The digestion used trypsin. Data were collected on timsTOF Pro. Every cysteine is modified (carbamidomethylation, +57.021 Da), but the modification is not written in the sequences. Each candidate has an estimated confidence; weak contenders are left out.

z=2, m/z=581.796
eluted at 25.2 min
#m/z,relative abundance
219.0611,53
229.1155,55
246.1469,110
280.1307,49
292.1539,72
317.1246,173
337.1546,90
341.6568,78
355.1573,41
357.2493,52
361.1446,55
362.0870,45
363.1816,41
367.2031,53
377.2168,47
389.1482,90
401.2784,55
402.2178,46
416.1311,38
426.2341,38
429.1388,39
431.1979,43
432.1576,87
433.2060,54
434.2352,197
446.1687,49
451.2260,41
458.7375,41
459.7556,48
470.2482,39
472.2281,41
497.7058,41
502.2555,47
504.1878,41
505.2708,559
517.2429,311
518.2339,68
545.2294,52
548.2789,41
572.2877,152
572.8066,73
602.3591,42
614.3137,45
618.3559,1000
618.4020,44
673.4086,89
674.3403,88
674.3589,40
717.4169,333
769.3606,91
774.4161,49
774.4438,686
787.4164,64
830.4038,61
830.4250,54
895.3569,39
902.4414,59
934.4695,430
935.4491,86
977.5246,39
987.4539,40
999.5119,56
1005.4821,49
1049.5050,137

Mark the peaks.
y3 = 377.22; y4 = 434.24; y5 = 505.27; y6 = 618.36; y7 = 717.42; y8 = 774.44; y9 = 934.47; y10 = 1049.51; b2 = 229.12; b3 = 389.15; b4 = 446.17; b5 = 545.23; y9-H2O^2 = 458.74; a5 = 517.24; internal-CGV = 317.12

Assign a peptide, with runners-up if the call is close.
1. LDCGVLAGTTR (secure)